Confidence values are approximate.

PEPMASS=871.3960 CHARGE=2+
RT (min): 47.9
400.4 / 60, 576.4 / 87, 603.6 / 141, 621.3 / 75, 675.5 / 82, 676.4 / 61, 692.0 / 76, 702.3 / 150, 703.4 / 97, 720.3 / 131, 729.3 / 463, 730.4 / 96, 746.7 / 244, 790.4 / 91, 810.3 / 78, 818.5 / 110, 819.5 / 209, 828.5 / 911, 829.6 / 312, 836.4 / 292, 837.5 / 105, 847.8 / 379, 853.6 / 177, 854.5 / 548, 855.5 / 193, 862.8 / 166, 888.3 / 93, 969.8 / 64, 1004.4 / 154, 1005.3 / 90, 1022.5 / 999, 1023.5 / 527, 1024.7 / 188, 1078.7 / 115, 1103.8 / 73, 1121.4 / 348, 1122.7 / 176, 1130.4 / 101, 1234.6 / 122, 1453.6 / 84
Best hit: YSGAELVWC(cam)QEEHK(+6) [very high, 99%]
Modified residues: carbamidomethylation on C9 and a heavy SILAC label on K14
Molecular formula: C70[13C]6H110N20O25S
Precursor mass error: -5.7 ppm
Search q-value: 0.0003
Source protein: 2-oxoglutarate dehydrogenase-like, mitochondrial (Ogdhl, E9Q7L0)
Measured neutral mass: 1740.777 Da
Stretches of unproven order: G3-E5, C9-K14
Fragment assignments:
b6	621.3
b7-H2O	702.3
b7	720.3
y12 2+	746.7
y13 2+	790.4
y6	836.4
y6 isotope	837.5
b8-H2O	888.3
y7-H2O	1004.4
y7-H2O isotope	1005.3
y7	1022.5
y7 isotope	1023.5
y8	1121.4
y9	1234.6

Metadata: The sample comes from Mus musculus. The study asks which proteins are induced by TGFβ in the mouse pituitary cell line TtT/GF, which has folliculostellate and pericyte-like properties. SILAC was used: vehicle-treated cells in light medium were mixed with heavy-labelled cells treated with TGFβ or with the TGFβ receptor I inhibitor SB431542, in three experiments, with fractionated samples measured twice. The sample: strain: TtT/GF; material: cultured cells; silac mix: vehicle (light) and TGFβ (heavy); fraction: fraction 5. Digest: trypsin. The instrument was LTQ Orbitrap. Expect fragment mass errors of up to 0.5 m/z.